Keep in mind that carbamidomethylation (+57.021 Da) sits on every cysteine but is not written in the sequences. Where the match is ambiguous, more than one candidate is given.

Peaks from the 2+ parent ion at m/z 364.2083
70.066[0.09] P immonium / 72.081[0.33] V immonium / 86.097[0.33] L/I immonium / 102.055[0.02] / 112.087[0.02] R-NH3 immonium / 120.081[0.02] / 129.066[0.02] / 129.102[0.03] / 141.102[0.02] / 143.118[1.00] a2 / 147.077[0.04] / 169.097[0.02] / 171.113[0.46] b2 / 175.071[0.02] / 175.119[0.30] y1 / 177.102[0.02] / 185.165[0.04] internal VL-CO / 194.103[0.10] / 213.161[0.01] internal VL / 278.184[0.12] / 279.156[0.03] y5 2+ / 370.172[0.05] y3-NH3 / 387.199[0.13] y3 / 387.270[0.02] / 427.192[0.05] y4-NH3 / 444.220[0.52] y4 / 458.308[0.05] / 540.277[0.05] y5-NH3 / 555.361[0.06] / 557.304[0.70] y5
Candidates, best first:
#1 AVLGPDR (0.99)
PTMs: none; Chemical formula: C31H54N10O10; Calculated monoisotopic mass: 726.4024 Da; Matched intensity: 88%; Bond coverage: 4 of 6; Protein's organism: Frankia alni; Neutral mass: 726.402 Da

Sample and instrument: The sample comes from Frankia alni ACN14a. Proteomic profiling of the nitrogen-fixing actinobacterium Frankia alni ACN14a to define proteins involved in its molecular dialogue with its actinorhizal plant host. Sample details: strain: ACN14a. The digest was prepared with trypsin. Spectrometer: Q Exactive.